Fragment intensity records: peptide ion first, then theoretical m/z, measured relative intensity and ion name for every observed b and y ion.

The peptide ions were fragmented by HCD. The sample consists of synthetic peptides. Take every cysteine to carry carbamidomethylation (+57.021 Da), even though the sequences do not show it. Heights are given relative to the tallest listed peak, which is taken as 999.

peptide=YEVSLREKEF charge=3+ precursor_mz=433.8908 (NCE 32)
166.086|500 [y1+]
293.113|220 [b2+]
295.129|30 [y2+]
411.229|80 [y6++]
423.224|40 [y3+]
454.745|370 [y7++]
504.280|460 [y8++]
552.266|30 [y4+]
567.793|20 [b9++]
568.801|210 [y9++]
708.367|160 [y5+]
821.452|180 [y6+]
908.484|999 [y7+]
1007.552|40 [y8+]

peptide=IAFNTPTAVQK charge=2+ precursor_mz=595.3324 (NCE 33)
147.113|210 [y1+]
185.128|569 [b2+]
275.171|180 [y2+]
322.192|40 [y6++]
332.197|60 [b3+]
372.716|30 [y7++]
374.240|120 [y3+]
445.277|90 [y4+]
446.240|10 [b4+]
503.272|10 [y9++]
546.325|70 [y5+]
547.287|40 [b5+]
643.377|999 [y6+]
744.425|380 [y7+]
858.468|360 [y8+]
1005.536|290 [y9+]
1076.573|190 [y10+]

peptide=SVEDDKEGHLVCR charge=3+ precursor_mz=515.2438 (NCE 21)
187.108|230 [b2+]
614.791|154 [y10++]
679.312|999 [y11++]

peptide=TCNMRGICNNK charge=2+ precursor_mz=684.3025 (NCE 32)
147.113|729 [y1+]
261.156|629 [y2+]
262.086|509 [b2+]
375.199|370 [y3+]
535.229|420 [y4+]
633.779|410 [y10++]
705.335|360 [y6+]
833.376|739 [b7+]
861.436|270 [y7+]
993.406|569 [b8+]
1107.449|999 [b9+]
1221.492|440 [b10+]

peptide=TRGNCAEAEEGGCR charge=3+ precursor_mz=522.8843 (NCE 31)
158.092|10 [b3++]
175.119|90 [y1+]
196.589|10 [y3++]
225.100|30 [y4++]
258.156|30 [b2+]
289.621|20 [y5++]
295.129|170 [b5++]
330.648|170 [b6++]
335.150|50 [y2+]
354.142|20 [y6++]
389.661|20 [y7++]
392.171|160 [y3+]
395.169|210 [b7++]
429.220|100 [b4+]
430.688|110 [b8++]
449.193|999 [y4+]
495.209|30 [b9++]
578.235|889 [y5+]
589.251|270 [b5+]
660.288|380 [b6+]
707.278|589 [y6+]
778.315|619 [y7+]
789.331|649 [b7+]
860.368|290 [b8+]
907.357|270 [y8+]
978.395|20 [y9+]
989.411|150 [b9+]

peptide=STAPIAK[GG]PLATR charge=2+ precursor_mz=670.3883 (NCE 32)
175.119|40 [y1+]
189.087|70 [b2+]
260.124|20 [b3+]
276.167|30 [y2+]
347.204|50 [y3+]
357.177|50 [b4+]
400.243|20 [y6++]
435.761|50 [y7++]
460.288|10 [y4+]
470.261|20 [b5+]
492.303|40 [y8++]
497.290|20 [b9++]
540.830|999 [y9++]
557.341|769 [y5+]
576.348|140 [y10++]
783.436|30 [b7+]
799.478|310 [y6+]
870.516|849 [y7+]
983.600|240 [y8+]
993.573|10 [b9+]
1080.652|669 [y9+]
1151.690|90 [y10+]

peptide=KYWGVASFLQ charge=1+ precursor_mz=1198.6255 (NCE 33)
147.076|340 [y1+]
260.160|320 [y2+]
292.166|150 [b2+]
407.229|60 [y3+]
478.245|629 [b3+]
494.261|60 [y4+]
535.266|240 [b4+]
565.298|70 [y5+]
634.335|999 [b5+]
705.372|799 [b6+]
721.388|110 [y7+]
792.404|529 [b7+]
907.467|200 [y8+]
939.472|729 [b8+]
1052.556|589 [b9+]

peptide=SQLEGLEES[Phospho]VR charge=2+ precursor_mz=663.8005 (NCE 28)
175.119|130 [y1+]
216.098|999 [b2+]
274.187|150 [y2+]
329.182|270 [b3+]
458.225|70 [b4+]
869.376|480 [y7+]
998.419|310 [y8+]
1111.503|400 [y9+]

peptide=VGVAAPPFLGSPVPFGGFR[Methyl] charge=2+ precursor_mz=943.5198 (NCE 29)
256.166|20 [b3+]
327.203|30 [b4+]
398.240|50 [b5+]
495.293|20 [b6+]
694.367|50 [y6+]
696.377|30 [y13++]
739.414|10 [b8+]
744.904|999 [y14++]
780.422|20 [y15++]
852.498|20 [b9+]
890.488|60 [y8+]
977.520|20 [y9+]
1034.542|110 [y10+]
1147.626|30 [y11+]
1294.694|10 [y12+]
1391.747|60 [y13+]
1488.800|170 [y14+]

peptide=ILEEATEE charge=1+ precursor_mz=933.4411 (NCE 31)
227.175|999 [b2+]
277.103|156 [y2+]
356.218|614 [b3+]
378.151|239 [y3+]
449.188|156 [y4+]
485.261|354 [b4+]
556.298|198 [b5+]
657.345|73 [b6+]

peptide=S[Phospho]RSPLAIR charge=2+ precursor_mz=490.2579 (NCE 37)
175.119|999 [y1+]
285.192|160 [y5++]
288.203|80 [y2+]
328.708|30 [y6++]
359.240|170 [y3+]
406.759|919 [y7++]
472.324|130 [y4+]
569.377|699 [y5+]
656.409|639 [y6+]

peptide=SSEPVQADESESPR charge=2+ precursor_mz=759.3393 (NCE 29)
175.071|40 [b2+]
272.172|60 [y2+]
304.114|40 [b3+]
359.204|70 [y3+]
401.167|50 [b4+]
488.246|20 [y4+]
500.235|50 [b5+]
509.725|60 [y9++]
575.278|70 [y5+]
607.786|999 [y11++]
628.294|20 [b6+]
672.307|70 [y12++]
704.321|100 [y6+]
819.348|260 [y7+]
890.385|400 [y8+]
1018.444|400 [y9+]
1117.512|80 [y10+]
1214.565|360 [y11+]
1343.607|10 [y12+]

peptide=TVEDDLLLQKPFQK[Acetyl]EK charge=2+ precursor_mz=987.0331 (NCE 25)
147.113|40 [y1+]
201.123|60 [b2+]
276.155|110 [y2+]
445.193|40 [b4+]
446.261|200 [y3+]
560.220|130 [b5+]
574.320|50 [y4+]
650.885|60 [y10++]
673.304|210 [b6+]
707.427|250 [y11++]
764.940|350 [y12++]
786.388|290 [b7+]
818.441|999 [y6+]
822.454|220 [y13++]
886.975|549 [y14++]
899.472|200 [b8+]
913.980|60 [b15++]
936.509|40 [y15++]
946.536|609 [y7+]
1027.531|180 [b9+]
1074.594|569 [y8+]
1155.626|50 [b10+]
1187.678|719 [y9+]
1300.762|300 [y10+]
1413.846|60 [y11+]
1527.805|40 [b13+]
1528.873|40 [y12+]
1697.911|50 [b14+]